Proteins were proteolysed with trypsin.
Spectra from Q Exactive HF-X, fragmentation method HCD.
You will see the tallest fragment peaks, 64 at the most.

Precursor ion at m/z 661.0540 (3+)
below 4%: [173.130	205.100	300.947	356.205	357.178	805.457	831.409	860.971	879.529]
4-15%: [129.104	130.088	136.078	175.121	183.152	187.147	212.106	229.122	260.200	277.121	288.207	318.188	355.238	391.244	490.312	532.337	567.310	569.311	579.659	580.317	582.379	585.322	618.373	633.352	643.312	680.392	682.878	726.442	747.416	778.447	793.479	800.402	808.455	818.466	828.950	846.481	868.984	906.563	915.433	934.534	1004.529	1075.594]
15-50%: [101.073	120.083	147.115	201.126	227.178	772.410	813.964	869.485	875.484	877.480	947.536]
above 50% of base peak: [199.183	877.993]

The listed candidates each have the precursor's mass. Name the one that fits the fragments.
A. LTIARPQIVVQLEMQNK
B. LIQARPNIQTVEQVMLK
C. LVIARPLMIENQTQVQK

Candidate B. For the b and y ions, the match counts are 2 for A, 18 for B and 2 for C.

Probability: 99%
Peaks accounted for: 147.115 y1; 260.200 y2; 391.244 y3; 490.312 y4; 618.373 y5; 747.416 y6; 846.481 y7; 947.536 y8; 1075.594 y9; 778.447 y13++; 813.964 y14++; 877.993 y15++; 934.534 y16++; 227.178 b2; 355.238 b3; 582.379 b5; 793.479 b7; 906.563 b8; 129.104 y1-H2O; 130.088 y1-NH3; 805.457 y14-NH3++; 868.984 y15-H2O++; 869.485 y15-NH3++; 199.183 a2; 173.130 TV-CO internal; 201.126 TV internal; 212.106 PN internal; 229.122 VE internal; 357.178 VEQ internal; 101.073 Q immonium
Probably co-isolated: LGFEGGQTPLFR, 2+, precursor 661.36. Ions: 175.121 y1; 318.188 b3; 818.466 y7; 875.484 y8; 1004.529 y9